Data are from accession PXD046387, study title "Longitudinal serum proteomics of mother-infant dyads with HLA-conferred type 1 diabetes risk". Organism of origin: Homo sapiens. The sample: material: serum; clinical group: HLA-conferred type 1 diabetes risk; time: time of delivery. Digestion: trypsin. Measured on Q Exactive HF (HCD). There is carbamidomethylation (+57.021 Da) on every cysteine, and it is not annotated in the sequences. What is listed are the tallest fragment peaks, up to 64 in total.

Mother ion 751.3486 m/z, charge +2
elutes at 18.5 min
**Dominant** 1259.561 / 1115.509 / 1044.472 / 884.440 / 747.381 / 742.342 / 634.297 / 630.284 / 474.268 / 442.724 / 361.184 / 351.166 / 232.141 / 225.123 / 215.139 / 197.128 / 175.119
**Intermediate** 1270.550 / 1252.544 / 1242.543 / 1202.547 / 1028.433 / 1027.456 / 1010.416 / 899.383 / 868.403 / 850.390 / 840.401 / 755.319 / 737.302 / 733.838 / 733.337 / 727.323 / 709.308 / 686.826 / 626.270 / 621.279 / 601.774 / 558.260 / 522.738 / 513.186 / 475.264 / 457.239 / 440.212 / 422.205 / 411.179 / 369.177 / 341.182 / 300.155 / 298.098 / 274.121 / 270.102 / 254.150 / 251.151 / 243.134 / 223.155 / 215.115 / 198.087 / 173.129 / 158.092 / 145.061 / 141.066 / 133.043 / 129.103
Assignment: ELGSACHLCLEGR [very high]
Mods: only the fixed ones
Monoisotopic mass: 1500.6813 Da
Precursor error: +0.9 ppm
Intensity explained: 87%
Source protein: Pappalysin-1 (PAPPA, Q13219)
Protein's organism: Homo sapiens
What each peak is:
ion	m/z
y1	175.119
y2	232.141
y3	361.184
y4	474.268
y5	634.297
y6	747.381
y7	884.440
y7^2	442.724
y8	1044.472
y8^2	522.738
y9	1115.509
y9^2	558.260
y10	1202.547
y10^2	601.774
y11	1259.561
y11^2	630.284
y12^2	686.826
b2	243.134
b3	300.155
b7	755.319
b8	868.403
b9	1028.433
b11	1270.550
y1-NH3	158.092
y2-NH3	215.115
y4-NH3	457.239
y11-NH3	1242.543
y11-H2O^2	621.279
b2-H2O	225.123
b4-H2O	369.177
b5-H2O	440.212
b7-H2O	737.302
b8-H2O	850.390
b9-H2O	1010.416
b11-H2O	1252.544
a2	215.139
a7	727.323
a8	840.401
p-H2O^2	742.342
internal GS	145.061
internal HL-CO	223.155
internal HL	251.151
internal CH-CO	270.102
internal LC	274.121
internal CH	298.098
internal CHL	411.179
imm(C(cam))	133.043